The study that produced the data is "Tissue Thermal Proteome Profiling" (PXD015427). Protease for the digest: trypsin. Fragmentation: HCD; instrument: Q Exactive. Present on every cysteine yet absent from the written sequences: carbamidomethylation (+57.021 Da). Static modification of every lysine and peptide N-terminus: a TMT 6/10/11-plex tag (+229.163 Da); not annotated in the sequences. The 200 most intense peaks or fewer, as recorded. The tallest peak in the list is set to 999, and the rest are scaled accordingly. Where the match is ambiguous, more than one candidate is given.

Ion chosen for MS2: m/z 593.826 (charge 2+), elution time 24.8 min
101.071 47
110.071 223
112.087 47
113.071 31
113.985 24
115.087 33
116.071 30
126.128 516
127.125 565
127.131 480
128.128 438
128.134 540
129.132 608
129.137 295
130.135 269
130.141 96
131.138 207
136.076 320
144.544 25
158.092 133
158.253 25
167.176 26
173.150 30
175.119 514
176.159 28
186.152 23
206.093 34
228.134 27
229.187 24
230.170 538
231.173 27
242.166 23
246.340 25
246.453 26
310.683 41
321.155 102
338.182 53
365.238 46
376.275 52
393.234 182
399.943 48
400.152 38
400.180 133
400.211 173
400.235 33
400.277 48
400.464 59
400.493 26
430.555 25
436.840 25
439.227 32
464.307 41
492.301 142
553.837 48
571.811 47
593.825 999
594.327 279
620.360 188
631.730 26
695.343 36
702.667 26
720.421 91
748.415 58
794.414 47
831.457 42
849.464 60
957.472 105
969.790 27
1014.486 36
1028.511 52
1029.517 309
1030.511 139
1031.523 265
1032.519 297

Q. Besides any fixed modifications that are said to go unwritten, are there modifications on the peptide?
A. Nope.

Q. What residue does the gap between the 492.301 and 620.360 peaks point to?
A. Observed difference: 128.059. Matching residue: glutamine (Q). Residue mass: 128.059.

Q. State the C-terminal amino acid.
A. That is arginine (R).

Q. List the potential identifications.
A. YVQQTYR (0.99)

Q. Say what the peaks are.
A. 101.071 is immonium Q | 112.087 is immonium R-NH3 | 126.128 is reporter | 127.125 is reporter | 127.131 is reporter | 128.128 is reporter | 128.134 is reporter | 129.132 is reporter | 129.137 is reporter | 130.135 is reporter | 130.141 is reporter | 131.138 is reporter | 136.076 is immonium Y | 158.092 is y1-NH3 | 175.119 is y1 | 230.170 is intact tag | 231.173 is intact tag M+1 | 321.155 is y2-NH3 | 338.182 is y2 | 365.238 is a1 | 393.234 is b1 | 439.227 is y3 | 464.307 is a2 | 492.301 is b2 | 593.825 is precursor++ | 594.327 is precursor++ M+1 | 620.360 is b3 | 695.343 is y5 | 720.421 is a4 | 748.415 is b4 | 794.414 is y6 | 831.457 is b5-H2O | 849.464 is b5